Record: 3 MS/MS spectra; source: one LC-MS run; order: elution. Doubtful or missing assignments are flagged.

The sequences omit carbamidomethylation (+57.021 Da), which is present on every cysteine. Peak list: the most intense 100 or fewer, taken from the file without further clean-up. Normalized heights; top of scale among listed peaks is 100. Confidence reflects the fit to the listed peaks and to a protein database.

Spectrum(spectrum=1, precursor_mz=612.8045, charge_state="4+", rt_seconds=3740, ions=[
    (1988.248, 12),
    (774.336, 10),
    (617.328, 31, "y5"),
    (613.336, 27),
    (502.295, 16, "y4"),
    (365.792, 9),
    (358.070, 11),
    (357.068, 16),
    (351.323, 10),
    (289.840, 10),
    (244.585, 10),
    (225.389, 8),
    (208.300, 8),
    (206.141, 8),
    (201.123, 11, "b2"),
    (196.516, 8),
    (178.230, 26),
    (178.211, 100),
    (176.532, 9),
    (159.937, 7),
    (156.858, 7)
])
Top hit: ISGK[GG]M[Oxidation]ALNHPYFNDLDNQIK [60%]

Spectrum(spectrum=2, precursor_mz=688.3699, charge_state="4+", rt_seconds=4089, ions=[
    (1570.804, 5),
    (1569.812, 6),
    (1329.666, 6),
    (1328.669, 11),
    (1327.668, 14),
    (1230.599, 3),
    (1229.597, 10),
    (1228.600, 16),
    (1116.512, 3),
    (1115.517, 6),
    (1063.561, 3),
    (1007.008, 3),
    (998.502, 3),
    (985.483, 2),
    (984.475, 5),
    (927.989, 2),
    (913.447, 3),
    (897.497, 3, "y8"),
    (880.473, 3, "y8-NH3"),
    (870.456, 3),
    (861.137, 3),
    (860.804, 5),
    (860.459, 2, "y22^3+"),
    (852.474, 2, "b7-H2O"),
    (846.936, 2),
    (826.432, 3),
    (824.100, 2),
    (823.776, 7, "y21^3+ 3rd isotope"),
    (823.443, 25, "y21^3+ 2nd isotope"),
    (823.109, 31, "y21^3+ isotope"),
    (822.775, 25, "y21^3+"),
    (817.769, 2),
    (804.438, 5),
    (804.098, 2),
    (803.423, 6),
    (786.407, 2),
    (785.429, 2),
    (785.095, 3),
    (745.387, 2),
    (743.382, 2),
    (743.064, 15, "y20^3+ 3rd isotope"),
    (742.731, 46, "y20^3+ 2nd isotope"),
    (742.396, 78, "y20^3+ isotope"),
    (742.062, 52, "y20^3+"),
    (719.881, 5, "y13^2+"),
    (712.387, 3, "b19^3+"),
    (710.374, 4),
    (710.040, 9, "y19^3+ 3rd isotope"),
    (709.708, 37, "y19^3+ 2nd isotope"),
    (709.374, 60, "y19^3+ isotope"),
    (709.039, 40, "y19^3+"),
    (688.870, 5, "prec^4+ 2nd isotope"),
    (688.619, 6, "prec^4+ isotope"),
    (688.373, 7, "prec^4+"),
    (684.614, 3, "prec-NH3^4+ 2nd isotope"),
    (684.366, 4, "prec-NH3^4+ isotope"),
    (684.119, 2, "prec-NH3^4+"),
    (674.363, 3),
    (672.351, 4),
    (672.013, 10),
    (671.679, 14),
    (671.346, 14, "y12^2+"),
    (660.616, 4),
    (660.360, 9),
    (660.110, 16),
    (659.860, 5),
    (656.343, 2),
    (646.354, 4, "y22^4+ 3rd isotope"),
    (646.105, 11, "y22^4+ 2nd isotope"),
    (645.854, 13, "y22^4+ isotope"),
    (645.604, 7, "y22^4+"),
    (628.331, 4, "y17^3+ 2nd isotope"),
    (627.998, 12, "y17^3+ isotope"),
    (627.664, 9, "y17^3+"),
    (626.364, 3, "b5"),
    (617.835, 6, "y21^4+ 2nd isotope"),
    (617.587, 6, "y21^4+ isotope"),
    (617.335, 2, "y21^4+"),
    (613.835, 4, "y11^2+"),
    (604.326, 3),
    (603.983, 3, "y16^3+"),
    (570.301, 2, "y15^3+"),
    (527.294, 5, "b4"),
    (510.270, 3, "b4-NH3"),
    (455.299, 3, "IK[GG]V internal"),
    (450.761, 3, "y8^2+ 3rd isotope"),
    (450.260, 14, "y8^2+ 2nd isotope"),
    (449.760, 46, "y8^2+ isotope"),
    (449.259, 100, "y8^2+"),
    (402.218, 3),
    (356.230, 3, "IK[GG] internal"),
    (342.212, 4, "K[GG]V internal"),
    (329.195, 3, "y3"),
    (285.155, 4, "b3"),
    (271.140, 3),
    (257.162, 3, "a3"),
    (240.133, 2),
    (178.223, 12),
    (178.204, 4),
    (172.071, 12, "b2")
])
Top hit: GNIK[GG]VLMATNRPDTLDPALMRPGR [99%]
Mods: a diglycine remnant of ubiquitin on K4
Calculated mass: 2749.4480 Da
Precursor mass error: +0.9 ppm
Intensity explained: 76%
Backbone bonds with an ion: 13 of 23
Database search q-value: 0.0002
Order taken from the database: G1-N2, L6-M7, N10-R11, T14-D16, P17-L19, M20-R21, P22-R24

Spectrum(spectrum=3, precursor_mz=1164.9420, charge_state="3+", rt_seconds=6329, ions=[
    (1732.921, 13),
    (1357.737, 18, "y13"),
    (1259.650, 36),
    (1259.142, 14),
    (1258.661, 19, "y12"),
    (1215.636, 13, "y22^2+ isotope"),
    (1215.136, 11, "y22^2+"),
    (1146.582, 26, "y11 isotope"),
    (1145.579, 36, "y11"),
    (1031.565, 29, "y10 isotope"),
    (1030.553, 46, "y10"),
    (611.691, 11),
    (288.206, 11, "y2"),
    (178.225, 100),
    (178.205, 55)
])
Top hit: VVSQYSSLLSPMSVNAVMK[GG]VIDPATATSVDLR [60%]

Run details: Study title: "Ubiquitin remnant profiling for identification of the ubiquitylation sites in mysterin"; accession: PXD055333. Taxon: Homo sapiens. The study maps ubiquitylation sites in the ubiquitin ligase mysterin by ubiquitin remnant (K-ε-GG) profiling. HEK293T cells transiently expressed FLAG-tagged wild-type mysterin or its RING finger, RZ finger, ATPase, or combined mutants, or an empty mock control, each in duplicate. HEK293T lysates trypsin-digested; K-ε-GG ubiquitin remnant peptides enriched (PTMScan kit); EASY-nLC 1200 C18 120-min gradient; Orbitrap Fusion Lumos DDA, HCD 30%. Sample conditions: strain: HEK293T; material: cells; genotype: mysterin RING finger and RZ finger mutant (H4014N/H4509A) overexpression; extract: K-ε-GG ubiquitin remnant peptide enrichment. The proteins had been digested by trypsin. The fragmentation method was HCD, and the measurements were made on Orbitrap Fusion Lumos.